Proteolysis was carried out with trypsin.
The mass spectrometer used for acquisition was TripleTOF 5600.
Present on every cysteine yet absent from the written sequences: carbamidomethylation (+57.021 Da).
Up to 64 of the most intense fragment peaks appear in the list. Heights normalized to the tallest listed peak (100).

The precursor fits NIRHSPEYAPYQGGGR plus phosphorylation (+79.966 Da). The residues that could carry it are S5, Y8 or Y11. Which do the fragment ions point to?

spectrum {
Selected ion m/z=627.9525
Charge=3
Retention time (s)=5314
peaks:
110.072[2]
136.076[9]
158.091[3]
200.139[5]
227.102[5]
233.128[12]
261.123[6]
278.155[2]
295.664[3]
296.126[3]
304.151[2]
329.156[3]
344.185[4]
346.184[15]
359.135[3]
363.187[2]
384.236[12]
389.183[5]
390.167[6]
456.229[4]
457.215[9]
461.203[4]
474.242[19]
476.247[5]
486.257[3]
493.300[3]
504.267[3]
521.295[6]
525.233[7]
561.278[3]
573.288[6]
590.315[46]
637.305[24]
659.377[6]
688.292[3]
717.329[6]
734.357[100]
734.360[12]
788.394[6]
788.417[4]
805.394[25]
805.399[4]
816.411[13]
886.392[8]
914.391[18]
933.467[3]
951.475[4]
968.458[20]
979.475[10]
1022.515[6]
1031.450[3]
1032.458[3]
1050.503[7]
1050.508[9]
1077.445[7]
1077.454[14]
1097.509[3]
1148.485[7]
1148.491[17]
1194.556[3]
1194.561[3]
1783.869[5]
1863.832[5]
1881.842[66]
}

S5 accounts for b5 at 688.292, b7 at 914.391 and y9 at 968.458, which Y8 cannot do. Agreement with y6 at 637.305, y7 at 734.357 and y8 at 805.394 is found for S5 but not for Y11. NIRHS[Phospho]PEYAPYQGGGR, modified at S5.

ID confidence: very strong, 99%
Ion assignments:
110.072	imm(H)
136.076	imm(Y)
158.091	y1-NH3
200.139	a2
227.102	internal PE
233.128	internal PY-CO
261.123	internal PY
295.664	b5-H3PO4^2
329.156	y4-NH3
344.185	b6-H3PO4^2
346.184	y4
384.236	b3
389.183	internal PYQ
390.167	internal PEY
457.215	y5-NH3
461.203	internal PEYA
474.242	y5
493.300	a4
504.267	b4-NH3
521.295	b4
590.315	b5-H3PO4
637.305	y6
688.292	b5
717.329	y7-NH3
734.357	y7
805.394	y8
816.411	b7-H3PO4
886.392	a7
914.391	b7
968.458	y9
979.475	b8-H3PO4
1050.508	b9-H3PO4
1077.454	b8
1097.509	y10
1148.491	b9
1194.556	y11
1881.842	prec